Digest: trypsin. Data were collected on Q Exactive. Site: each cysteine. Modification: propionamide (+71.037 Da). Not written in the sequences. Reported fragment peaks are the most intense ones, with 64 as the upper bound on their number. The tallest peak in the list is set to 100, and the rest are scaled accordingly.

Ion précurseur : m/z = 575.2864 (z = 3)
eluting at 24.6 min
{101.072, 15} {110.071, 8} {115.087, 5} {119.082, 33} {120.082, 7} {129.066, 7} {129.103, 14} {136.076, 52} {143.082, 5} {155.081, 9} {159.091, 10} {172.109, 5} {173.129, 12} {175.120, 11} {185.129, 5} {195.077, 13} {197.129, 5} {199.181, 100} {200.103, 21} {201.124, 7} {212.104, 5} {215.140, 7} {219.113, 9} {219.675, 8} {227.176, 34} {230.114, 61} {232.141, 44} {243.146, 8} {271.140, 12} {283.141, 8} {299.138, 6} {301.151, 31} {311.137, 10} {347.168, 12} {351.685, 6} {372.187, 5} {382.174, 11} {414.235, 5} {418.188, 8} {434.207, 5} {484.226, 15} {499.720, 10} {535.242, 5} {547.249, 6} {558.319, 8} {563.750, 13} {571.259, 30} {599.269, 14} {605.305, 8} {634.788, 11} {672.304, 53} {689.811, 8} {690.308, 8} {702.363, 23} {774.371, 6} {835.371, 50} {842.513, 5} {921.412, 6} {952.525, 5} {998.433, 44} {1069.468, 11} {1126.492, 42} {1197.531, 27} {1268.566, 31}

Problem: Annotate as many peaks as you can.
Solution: y1 (175.12); y2 (232.14); y3 (347.17); y4 (484.23); y5 (571.26); y6 (672.30); y7 (835.37); y7^2+ (418.19); y8 (998.43); y8^2+ (499.72); y9 (1069.47); y9^2+ (535.24); y10 (1126.49); y10^2+ (563.75); y11 (1197.53); y11^2+ (599.27); y12 (1268.57); y12^2+ (634.79); b2 (227.18); y13-H2O^2+ (689.81); y13-NH3^2+ (690.31); a2 (199.18); internal AA-CO (115.09); internal AG (129.07); internal AA (143.08); internal QA-CO (172.11); internal IT-H2O (197.13); internal QA (200.10); internal TQ-H2O (212.10); internal IT (215.14); internal TQ (230.11); internal QAA (271.14); internal TQA-H2O (283.14); internal TQA (301.15); internal TQAA (372.19); internal ITQA (414.24); Q immonium (101.07); H immonium (110.07); Y immonium (136.08)

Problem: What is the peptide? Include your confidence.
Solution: IITQAAGAYYTSHDGR (prob. 99%)

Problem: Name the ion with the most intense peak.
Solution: It is a2 at m/z 199.181: the first 2 residues (II), charge 1+, minus CO.